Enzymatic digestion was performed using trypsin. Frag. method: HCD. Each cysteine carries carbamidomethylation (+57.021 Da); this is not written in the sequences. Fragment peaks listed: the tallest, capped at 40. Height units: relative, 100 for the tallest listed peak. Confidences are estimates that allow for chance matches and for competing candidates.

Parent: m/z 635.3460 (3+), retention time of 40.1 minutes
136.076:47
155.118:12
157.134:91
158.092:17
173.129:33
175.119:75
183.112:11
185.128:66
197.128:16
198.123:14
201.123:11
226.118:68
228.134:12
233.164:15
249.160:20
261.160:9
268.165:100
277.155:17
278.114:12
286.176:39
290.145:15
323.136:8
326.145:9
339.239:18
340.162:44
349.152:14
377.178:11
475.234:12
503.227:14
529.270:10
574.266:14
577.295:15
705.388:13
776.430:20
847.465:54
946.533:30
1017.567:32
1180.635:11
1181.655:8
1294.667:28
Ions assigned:
mz,ion
268.165,b3-H2O
157.134,a2
175.119,y1
226.118,int. PQ
185.128,b2
847.465,y8
136.076,Imm-Y
340.162,int. PQN
286.176,b3
173.129,int. TV-CO
1017.567,y10
946.533,y9
1294.667,y12
776.430,y7
158.092,y1-NH3
197.128,int. VP
577.295,y5
290.145,y2
349.152,int. NYA
574.266,int. PQNYA
503.227,int. PQNY
198.123,int. PQ-CO
705.388,y6
278.114,int. NY
201.123,int. TV
1180.635,y11
377.178,y3
183.112,int. TV-H2O
Hits:
1. ALTVPQNYAVAAKSLSDR (99%)
Modified residues: none
Chemical formula: C83H138N24O27
Calculated monoisotopic mass: 1903.0163 Da
Precursor error: -0.1 ppm
Order not fixed by the main ion series: A1-L2, V4-Q6, S14-L15